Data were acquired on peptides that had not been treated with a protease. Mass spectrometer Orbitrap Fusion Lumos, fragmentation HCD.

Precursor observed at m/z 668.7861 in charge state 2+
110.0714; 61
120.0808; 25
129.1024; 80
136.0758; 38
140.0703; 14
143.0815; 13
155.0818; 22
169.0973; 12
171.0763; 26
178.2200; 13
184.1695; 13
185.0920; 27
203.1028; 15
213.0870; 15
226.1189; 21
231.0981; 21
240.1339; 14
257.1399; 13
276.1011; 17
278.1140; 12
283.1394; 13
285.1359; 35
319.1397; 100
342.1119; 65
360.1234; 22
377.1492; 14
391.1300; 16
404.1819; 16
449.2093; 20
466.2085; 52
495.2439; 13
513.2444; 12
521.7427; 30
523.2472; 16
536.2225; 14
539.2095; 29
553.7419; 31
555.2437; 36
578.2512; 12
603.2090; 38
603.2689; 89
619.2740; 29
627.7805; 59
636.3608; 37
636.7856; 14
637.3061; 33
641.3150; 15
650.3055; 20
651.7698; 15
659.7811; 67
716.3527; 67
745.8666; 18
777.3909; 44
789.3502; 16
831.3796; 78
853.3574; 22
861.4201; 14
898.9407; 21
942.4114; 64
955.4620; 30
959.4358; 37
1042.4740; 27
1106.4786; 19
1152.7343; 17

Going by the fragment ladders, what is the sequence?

From precursor m/z 668.7861 and charge 2+, the neutral mass comes to 1335.558 Da.

y series read C-terminus first; origin at water plus a proton (19.018):
y2 319.1397: +300.1219 = maybe H + Y, or N + W; order not shown
y3 466.2085: +147.0688 = F
y4 603.2689: +137.0604 = H
y5 716.3527: +113.0838 = L/I
y6 831.3796: +115.0269 = D
y7 959.4358: +128.0562 = Q
y8 1106.4786: +147.0428 = M(+15.99)
Whole peptide (MH+) minus the last y ion: 230.09 = maybe E + T; order not shown

Result: (230.09 Da)M(+15.99)QDLHF(300.1219 Da), incomplete where a mass is shown. L is written for L/I.

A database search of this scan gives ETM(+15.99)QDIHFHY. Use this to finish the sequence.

230.09 Da is ET, whose residues add up to 230.090.
300.1219 Da is HY, whose residues add up to 300.122.
Calculated mass 1335.555 Da; observed 1335.558 Da.

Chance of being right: 99%
Ions assigned:
immonium H: 110.0714
immonium F: 120.0808
immonium Y: 136.0758
a2: 203.1028
b2-H2O: 213.0870
b2: 231.0981
int HF-CO: 257.1399
int M(+15.99)Q: 276.1011
int HF: 285.1359
y2: 319.1397
b3-H2O: 360.1234
int TM(+15.99)Q: 377.1492
int M(+15.99)QD: 391.1300
y3: 466.2085
int DIHF: 513.2444
y8-CH4SO++: 521.7427
y8++: 553.7419
b9++: 578.2512
b5-H2O: 603.2090
y4: 603.2689
parent-CH4SO++: 636.7856
parent-H2O++: 659.7811
y5: 716.3527
y6: 831.3796
b7-H2O: 853.3574
y7-NH3: 942.4114
y7: 959.4358
y8-CH4SO: 1042.4740
y8: 1106.4786